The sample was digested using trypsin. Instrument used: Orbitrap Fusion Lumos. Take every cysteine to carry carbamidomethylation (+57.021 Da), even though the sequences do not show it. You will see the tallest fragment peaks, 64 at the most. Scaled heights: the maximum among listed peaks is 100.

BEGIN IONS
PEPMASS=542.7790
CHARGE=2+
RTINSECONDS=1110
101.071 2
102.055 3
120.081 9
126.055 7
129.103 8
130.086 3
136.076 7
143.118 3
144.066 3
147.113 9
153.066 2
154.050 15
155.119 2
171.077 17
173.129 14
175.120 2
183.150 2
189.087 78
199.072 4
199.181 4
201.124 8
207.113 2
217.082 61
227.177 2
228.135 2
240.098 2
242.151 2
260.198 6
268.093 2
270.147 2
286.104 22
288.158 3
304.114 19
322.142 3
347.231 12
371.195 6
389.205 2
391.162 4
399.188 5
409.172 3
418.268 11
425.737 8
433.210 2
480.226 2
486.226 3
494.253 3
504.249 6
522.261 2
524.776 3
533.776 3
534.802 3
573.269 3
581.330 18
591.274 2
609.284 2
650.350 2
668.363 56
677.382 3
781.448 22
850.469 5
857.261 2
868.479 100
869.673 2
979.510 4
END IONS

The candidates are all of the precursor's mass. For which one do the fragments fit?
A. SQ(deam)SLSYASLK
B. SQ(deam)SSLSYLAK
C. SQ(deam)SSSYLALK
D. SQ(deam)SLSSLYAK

(A)

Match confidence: 98%
Labelled peaks: y1 +K at 147.113, y2 +L at 260.198, y3 +S at 347.231, y4 +A at 418.268, y5 +Y at 581.330, y6 +S at 668.363, y7 +L at 781.448, y8 +S at 868.479, b2 +SQ(deam) at 217.082, b3 +S at 304.114, y1-H2O at 129.103, y1-NH3 at 130.086, y6-H2O at 650.350, y8-H2O at 850.469, y8-H2O^2+ at 425.737, y9-H2O at 979.510, b2-H2O at 199.072, b3-H2O at 286.104, b4-H2O at 399.188, a2 at 189.087, p-H2O^2+ at 533.776, int SL-CO at 173.129, int SL at 201.124, int SLS-H2O at 270.147, int SLS at 288.158, int SYA at 322.142, int SYAS at 409.172, imm(Y) at 136.076